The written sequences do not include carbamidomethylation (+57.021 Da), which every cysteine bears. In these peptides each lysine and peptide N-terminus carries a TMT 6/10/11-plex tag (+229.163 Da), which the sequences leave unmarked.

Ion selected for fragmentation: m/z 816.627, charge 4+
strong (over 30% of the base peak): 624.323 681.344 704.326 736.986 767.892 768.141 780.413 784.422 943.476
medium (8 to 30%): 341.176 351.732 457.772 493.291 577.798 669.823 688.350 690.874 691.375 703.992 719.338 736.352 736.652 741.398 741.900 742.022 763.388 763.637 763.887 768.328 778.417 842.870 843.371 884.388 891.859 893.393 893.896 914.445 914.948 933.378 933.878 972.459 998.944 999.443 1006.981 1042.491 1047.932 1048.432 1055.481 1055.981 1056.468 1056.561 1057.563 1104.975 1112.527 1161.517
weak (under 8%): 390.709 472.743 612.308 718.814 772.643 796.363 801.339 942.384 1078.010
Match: KDET[Phospho]AAS[Phospho]DCADTPNILYVGPHQSR
Reliability: near certain, 99%
Next best: none found
Mods: phosphorylation on T4 and phosphorylation on S7 | Chemical formula: C126[13C]8H215N35[15N]2O51P2S | Calculated mass: 3262.4773 Da | Backbone bonds with an ion: 11 of 23 | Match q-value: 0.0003 | Protein: Polyadenylate-binding protein (PF3D7_1224300, Q8I5H4) | Position in protein: 402-425 | Organism: Plasmodium falciparum | Residues the ladder does not order: K1-D2, E3-A6, S7-D8, C9-D11, P13-N14, P20-R24
Annotation:
- 624.32: y5+
- 681.34: y6+
- 341.18: y6++
- 780.41: y7+
- 390.71: y7++
- 943.48: y8+
- 1056.56: y9+
- 690.87: y12++
- 741.40: y13++
- 914.45: y16++
- 351.73: b2++
- 577.80: b6++
- 718.81: b8++
- 891.86: b11++
- 942.38: b12++
- 1047.93: b14++
- 763.39: y7-NH3+
- 457.77: b4-H3PO4++
- 493.29: b5-H3PO4++
- 612.31: b7-H3PO4++
- 669.82: b8-H3PO4++
- 842.87: b11-H3PO4++
- 893.39: b12-H3PO4++
- 933.38: b12-H2O++
- 933.88: b12-NH3++
- 998.94: b14-H3PO4++
- 1055.48: b15-H3PO4++
- 691.38: y12++ 13C
- 741.90: y13++ 13C
- 843.37: b11-H3PO4++ 13C
- 893.90: b12-H3PO4++ 13C
- 914.95: y16++ 13C
- 1057.56: y9+ 13C

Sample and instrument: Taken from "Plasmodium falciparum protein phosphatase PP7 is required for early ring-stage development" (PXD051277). The sample material stems from Plasmodium falciparum 3D7. Sample conditions: strain: 3D7 DiCre PP7-HA:loxP; material: schizonts (saponin-lysed parasite pellet); medium: RPMI 1640 with Albumax II in human erythrocytes; extract: SMOAC phosphopeptide enrichment, basic reversed-phase fractionation; tmt channels: vehicle (DMSO) vs rapamycin-induced PP7 disruption, 5 each; fraction: fraction 4. The proteins underwent trypsin digestion. Note that the data were acquired on Orbitrap Eclipse with CID fragmentation.